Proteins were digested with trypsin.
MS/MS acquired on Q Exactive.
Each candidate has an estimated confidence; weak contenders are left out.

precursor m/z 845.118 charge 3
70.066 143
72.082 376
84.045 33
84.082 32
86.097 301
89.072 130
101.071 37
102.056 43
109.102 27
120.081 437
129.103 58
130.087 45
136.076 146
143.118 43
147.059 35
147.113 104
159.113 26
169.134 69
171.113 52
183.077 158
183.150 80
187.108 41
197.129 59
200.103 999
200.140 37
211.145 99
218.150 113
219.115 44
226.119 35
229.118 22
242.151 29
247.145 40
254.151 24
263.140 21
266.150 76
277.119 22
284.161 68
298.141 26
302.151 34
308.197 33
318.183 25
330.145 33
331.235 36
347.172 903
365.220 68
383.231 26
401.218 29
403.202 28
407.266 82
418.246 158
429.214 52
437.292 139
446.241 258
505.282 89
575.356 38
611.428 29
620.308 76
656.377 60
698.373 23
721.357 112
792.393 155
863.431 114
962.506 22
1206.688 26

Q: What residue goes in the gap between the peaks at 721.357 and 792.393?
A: The gap equals 71.036 and corresponds to alanine (A), which has a residue mass of 71.037.

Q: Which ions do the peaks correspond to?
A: [(147.113, "y1 +K"), (218.150, "y2 +A"), (331.235, "y3 +I"), (505.282, "y4 +C[Propionamide]"), (620.308, "y5 +D"), (721.357, "y6 +T"), (792.393, "y7 +A"), (863.431, "y8 +A"), (962.506, "y9 +V"), (200.103, "b2 +AQ"), (347.172, "b3 +F"), (446.241, "b4 +V"), (656.377, "b6 +PL"), (129.103, "y1-H2O"), (130.087, "y1-NH3"), (200.140, "y2-H2O"), (183.077, "b2-NH3"), (330.145, "b3-NH3"), (429.214, "b4-NH3"), (1206.688, "b12-H2O"), (418.246, "a4"), (143.118, "int. AV-CO"), (159.113, "int. VS-CO"), (169.134, "int. VP-CO"), (171.113, "int. AV"), (183.150, "int. PL-CO"), (187.108, "int. VS"), (197.129, "int. VP"), (211.145, "int. PL"), (219.115, "int. FA"), (229.118, "int. VE"), (242.151, "int. AVA"), (247.145, "int. FV"), (266.150, "int. PVS-H2O"), (277.119, "int. EF"), (284.161, "int. PVS"), (308.197, "int. PLP"), (318.183, "int. FAV"), (383.231, "int. PVSV"), (407.266, "int. VPLP"), (70.066, "P immonium"), (72.082, "V immonium"), (84.045, "E-H2O immonium"), (84.082, "K-NH3 immonium"), (86.097, "L/I immonium"), (101.071, "Q immonium"), (102.056, "E immonium"), (120.081, "F immonium")]

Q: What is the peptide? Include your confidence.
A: AQFVPLPVSVSVEFAVAATDC[Propionamide]IAK [near certain]

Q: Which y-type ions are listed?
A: y1, y2, y3, y4, y5, y6, y7, y8 and y9.

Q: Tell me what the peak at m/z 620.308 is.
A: What appears at m/z 620.308 is y5, namely the last 5 residues (DCIAK), charge 1+.

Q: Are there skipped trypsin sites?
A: It has none.